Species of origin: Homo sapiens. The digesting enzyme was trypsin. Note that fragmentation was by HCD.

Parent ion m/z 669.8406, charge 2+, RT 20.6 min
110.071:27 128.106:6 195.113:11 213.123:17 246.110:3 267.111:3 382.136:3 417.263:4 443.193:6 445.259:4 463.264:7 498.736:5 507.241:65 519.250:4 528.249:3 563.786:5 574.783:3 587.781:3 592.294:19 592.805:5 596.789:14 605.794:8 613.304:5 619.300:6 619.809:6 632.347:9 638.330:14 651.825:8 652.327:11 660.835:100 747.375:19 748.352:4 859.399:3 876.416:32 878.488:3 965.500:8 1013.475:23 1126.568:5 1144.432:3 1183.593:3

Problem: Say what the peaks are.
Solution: y5+ 632.347, y6+ 747.375, y7+ 876.416, y8+ 1013.475, y8++ 507.241, y9+ 1126.568, y9++ 563.786, y10++ 592.294, b2+ 213.123, b4+ 463.264, b10++ 596.789, b2-H2O+ 195.113, b4-H2O+ 445.259, b10-H2O++ 587.781, a1+ 128.106, prec-H2O++ 660.835, int(HE) 267.111, int(HED) 382.136, H immonium 110.071

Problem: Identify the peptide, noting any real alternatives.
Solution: [Acetyl]-LGIHEDSQNRK (prob. 0.99)